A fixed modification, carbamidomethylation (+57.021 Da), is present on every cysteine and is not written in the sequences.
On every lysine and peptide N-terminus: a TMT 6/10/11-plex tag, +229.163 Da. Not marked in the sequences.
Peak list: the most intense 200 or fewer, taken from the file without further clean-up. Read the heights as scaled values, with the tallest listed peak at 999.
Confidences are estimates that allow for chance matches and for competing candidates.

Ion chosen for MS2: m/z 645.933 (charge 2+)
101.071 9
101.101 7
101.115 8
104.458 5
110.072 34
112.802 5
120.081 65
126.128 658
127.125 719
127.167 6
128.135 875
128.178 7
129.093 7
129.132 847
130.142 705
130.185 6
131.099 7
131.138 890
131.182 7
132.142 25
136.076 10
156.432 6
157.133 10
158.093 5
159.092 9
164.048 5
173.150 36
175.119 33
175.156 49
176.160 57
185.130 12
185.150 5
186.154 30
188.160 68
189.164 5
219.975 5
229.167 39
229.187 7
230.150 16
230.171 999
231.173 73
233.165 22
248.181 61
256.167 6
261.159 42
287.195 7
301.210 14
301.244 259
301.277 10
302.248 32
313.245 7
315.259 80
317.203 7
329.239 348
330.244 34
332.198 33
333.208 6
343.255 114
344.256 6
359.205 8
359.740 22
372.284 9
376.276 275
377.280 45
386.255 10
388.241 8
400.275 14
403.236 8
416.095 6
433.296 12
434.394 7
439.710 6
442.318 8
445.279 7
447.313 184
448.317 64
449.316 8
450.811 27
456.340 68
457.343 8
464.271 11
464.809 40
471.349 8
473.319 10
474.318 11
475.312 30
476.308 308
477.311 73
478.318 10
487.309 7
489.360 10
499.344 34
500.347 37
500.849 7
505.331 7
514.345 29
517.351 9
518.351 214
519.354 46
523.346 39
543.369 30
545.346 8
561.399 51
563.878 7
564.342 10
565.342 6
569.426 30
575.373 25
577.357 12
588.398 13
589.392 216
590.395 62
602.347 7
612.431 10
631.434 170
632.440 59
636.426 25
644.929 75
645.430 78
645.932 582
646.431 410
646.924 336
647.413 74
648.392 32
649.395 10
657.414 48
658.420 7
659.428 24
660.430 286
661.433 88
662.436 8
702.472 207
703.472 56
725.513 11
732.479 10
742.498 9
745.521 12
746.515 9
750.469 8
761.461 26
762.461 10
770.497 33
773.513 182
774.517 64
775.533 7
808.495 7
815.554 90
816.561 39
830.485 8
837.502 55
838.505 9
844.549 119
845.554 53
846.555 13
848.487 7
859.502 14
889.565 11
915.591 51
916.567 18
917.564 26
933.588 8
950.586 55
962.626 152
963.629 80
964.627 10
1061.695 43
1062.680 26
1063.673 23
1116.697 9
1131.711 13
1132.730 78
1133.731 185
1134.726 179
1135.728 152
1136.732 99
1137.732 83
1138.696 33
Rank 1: VFLALAAK
Reliability: almost certain, 99%
Theoretical neutral mass: 1289.8477 Da
Cleavages seen: 7 of 7
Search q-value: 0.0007
Protein's organism: Homo sapiens
Order not shown by the fragments: none
Ions assigned:
- 376.276: y1
- 447.313: y2
- 518.351: y3
- 631.434: y4
- 702.472: y5
- 815.554: y6
- 962.626: y7
- 329.239: b1
- 476.308: b2
- 589.392: b3
- 660.430: b4
- 773.513: b5
- 844.549: b6
- 915.591: b7
- 301.244: a1
- 561.399: a3
- 745.521: a5
- 816.561: a6
- 645.932: precursor(2+)
- 157.133: int. LA-28
- 185.130: int. LA
- 233.165: int. FL-28
- 256.167: int. ALA
- 261.159: int. FL
- 332.198: int. FLA
- 445.279: int. FLAL
- 120.081: imm(F)
- 230.171: cleaved tag
- 126.128: tag reporter
- 127.125: tag reporter
- 128.135: tag reporter
- 129.132: tag reporter
- 130.142: tag reporter
- 131.138: tag reporter
- 132.142: tag reporter M+1
- 231.173: cleaved tag M+1
- 302.248: a1 M+1
- 330.244: b1 M+1
- 377.280: y1 M+1
- 448.317: y2 M+1
- 449.316: y2 M+2
- 477.311: b2 M+1
- 478.318: b2 M+2
- 519.354: y3 M+1
- 590.395: b3 M+1
- 632.440: y4 M+1
- 646.431: precursor(2+) M+1
- 661.433: b4 M+1
- 662.436: b4 M+2
- 703.472: y5 M+1
- 774.517: b5 M+1
- 845.554: b6 M+1
- 846.555: b6 M+2
- 963.629: y7 M+1
- 964.627: y7 M+2

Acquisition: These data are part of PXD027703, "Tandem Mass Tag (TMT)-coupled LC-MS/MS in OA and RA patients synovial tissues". Organism: Homo sapiens. Synovial tissue lysed in SDT buffer (SDS, Tris, DTT), trypsin digestion, TMT labelling, high pH reversed-phase fractionation into fractions, LC-MS/MS on Q Exactive. Sample details: run type: fraction series; material: synovial tissue; mixed groups: rheumatoid arthritis pools and osteoarthritis pools; extract: high pH reversed-phase peptide fraction. The digest was prepared with trypsin. Spectra were recorded on Q Exactive using HCD fragmentation.